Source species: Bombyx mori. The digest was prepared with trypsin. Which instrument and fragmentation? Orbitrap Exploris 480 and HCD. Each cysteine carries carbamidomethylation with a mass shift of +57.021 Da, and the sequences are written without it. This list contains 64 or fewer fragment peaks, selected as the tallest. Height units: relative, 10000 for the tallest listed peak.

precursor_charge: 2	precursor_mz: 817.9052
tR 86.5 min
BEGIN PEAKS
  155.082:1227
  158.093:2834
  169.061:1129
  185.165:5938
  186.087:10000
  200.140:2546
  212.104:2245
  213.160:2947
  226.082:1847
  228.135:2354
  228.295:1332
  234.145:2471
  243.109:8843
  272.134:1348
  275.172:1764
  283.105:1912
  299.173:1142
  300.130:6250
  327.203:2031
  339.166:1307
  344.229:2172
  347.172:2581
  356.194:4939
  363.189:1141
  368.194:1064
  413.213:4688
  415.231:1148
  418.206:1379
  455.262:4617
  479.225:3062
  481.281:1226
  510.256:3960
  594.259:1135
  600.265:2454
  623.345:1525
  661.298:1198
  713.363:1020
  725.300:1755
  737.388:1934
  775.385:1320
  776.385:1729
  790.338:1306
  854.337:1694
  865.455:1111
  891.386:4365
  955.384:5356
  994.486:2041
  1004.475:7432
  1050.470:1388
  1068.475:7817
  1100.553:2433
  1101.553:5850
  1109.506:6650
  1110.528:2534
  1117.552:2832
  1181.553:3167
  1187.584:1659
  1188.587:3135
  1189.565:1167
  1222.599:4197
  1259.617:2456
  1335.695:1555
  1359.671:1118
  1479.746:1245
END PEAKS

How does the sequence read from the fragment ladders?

Charge 2+ and m/z 817.9052 put the neutral mass of the precursor at 1633.796 Da.

y ladder from the C-terminus, baseline water + proton = 19.018:
y2 234.145: +215.127 = tentatively K + S, order unknown
y3 363.189: +129.044 = E
y4 510.256: +147.067 = F
y5 623.345: +113.089 = L/I
y6 737.388: +114.043 = N
y7 865.455: +128.067 = Q
y8 994.486: +129.031 = E
y9 1109.506: +115.020 = D
y10 1222.599: +113.093 = L/I
y11 1335.695: +113.096 = L/I
The last y ion falls 299.11 short of MH+, which corresponds to a stretch that the mass alone does not identify

Series: b; read from: N-terminus; start: a proton (1.007):
b2 186.087: +185.080 = tentatively A + N, or G + Q, order unknown
b3 300.130: +114.043 = N
b4 413.213: +113.083 = L/I

Sequence with mass gaps: [185.080]NLLDEQNLFE[215.127]. Each L may be isoleucine.

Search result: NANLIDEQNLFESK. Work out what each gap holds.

NA accounts for the 185.080 gap (calc. 185.080).
SK accounts for the 215.127 gap (calc. 215.127).
Peptide mass: 1633.795 Da (calculated).

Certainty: 0.99
Peak assignments: 234.145 is y(2); 363.189 is y(3); 510.256 is y(4); 623.345 is y(5); 737.388 is y(6); 865.455 is y(7); 994.486 is y(8); 1109.506 is y(9); 1222.599 is y(10); 1335.695 is y(11); 186.087 is b(2); 300.130 is b(3); 413.213 is b(4); 169.061 is b(2)-NH3; 283.105 is b(3)-NH3; 158.093 is a(2); 272.134 is a(3); 299.173 is int. ANL; 356.194 is int. QNL